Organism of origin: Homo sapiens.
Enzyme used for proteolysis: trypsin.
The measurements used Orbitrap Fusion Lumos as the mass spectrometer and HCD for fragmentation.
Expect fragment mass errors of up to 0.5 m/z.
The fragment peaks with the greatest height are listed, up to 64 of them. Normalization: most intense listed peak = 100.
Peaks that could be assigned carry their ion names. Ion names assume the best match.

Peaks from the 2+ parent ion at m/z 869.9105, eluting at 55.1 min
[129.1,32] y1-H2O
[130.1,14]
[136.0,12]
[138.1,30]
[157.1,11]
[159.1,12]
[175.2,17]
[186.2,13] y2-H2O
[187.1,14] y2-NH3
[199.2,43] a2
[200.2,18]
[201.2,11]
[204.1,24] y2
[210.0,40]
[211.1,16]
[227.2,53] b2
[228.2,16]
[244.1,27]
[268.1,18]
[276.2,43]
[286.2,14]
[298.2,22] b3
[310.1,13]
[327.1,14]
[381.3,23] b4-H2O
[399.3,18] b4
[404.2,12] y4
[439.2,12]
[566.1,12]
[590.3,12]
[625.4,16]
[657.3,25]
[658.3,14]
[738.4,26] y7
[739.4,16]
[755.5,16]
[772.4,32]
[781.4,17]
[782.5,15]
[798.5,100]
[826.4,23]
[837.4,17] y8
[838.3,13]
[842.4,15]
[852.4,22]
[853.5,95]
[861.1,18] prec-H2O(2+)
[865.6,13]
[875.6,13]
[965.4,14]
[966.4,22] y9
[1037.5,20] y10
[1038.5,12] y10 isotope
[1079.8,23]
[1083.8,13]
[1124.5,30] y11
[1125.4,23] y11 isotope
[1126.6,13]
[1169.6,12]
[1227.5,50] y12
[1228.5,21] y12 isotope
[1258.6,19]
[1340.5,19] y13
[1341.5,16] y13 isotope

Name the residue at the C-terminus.
The residue is lysine (K).

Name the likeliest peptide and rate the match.
LLATLCSAEVCQCAEGK
Probability correct: 0.99